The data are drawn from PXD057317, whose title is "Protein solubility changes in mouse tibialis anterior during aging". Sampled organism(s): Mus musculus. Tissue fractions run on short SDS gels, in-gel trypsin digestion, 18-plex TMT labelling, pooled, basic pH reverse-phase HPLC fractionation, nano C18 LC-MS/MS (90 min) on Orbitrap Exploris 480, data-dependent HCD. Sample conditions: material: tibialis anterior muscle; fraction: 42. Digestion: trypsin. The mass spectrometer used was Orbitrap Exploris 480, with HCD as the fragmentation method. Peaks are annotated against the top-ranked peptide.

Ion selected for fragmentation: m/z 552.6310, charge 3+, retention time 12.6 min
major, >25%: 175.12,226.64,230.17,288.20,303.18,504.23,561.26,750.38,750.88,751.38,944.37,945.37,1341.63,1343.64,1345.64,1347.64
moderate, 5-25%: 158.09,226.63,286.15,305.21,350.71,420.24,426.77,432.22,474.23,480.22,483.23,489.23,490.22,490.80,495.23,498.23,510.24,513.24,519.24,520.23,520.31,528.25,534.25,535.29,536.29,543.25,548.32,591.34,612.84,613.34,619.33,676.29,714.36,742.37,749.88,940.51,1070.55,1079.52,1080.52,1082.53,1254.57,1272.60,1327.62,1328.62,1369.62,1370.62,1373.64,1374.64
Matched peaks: y1 (175.12), y2 (303.18), y3 (432.22), y4 (561.26), y5 (676.29), b1 (420.24), b2 2+ (426.77), b3 2+ (490.80), b4 2+ (548.32), b5 2+ (612.84), y1-NH3 (158.09), y2-NH3 (286.15), y4-H2O (543.25), tag ion (305.21), b5 2+ isotope (613.34)
Best hit: [TMTpro]-DK[TMTpro]QDEEQR (confidence 99%)
Modifications: a TMTpro tag on the N-terminus and a TMTpro tag on K2
Precursor mass error: -3.6 ppm
Cleavages seen: 7 of 7
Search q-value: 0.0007
Protein match: Calreticulin (Calr, P14211)
Protein positions: 359-366
Species: Mus musculus
Observed mass: 1654.871 Da